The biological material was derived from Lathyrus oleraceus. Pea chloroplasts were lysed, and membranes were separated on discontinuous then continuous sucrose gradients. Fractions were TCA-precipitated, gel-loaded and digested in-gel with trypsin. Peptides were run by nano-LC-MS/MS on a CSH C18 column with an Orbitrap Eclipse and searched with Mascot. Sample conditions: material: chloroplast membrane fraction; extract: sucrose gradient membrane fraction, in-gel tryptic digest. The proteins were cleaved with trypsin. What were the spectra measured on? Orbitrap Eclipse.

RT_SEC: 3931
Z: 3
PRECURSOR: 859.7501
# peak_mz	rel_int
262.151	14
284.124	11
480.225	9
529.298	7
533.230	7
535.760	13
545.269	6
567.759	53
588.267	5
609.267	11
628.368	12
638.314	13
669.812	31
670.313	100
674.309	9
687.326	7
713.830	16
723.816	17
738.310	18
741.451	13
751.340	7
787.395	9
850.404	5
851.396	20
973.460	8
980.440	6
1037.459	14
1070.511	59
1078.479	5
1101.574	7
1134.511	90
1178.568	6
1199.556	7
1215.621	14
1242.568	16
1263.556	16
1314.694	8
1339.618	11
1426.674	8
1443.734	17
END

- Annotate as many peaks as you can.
  284.124 (internal EPG), 480.225 (y4), 529.298 (b5), 535.760 (y10-64(2+)), 545.269 (y5-64), 567.759 (y10(2+)), 609.267 (y5), 628.368 (b6), 674.309 (y6-64), 738.310 (y6), 741.451 (b7), 787.395 (y7-64), 851.396 (y7), 973.460 (y9-64), 980.440 (y8), 1037.459 (y9), 1070.511 (y10-64), 1101.574 (b11), 1134.511 (y10), 1199.556 (y11-64), 1215.621 (b12), 1263.556 (y11), 1314.694 (b13), 1443.734 (b14)

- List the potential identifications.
  AKDTIVLSSGENVEPGELEEASM(+15.99)R (0.99)

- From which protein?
  Acyl-activating enzyme 16 (KIW84_052949, A0A9D5AI35, Pisum sativum), residues 585 to 608.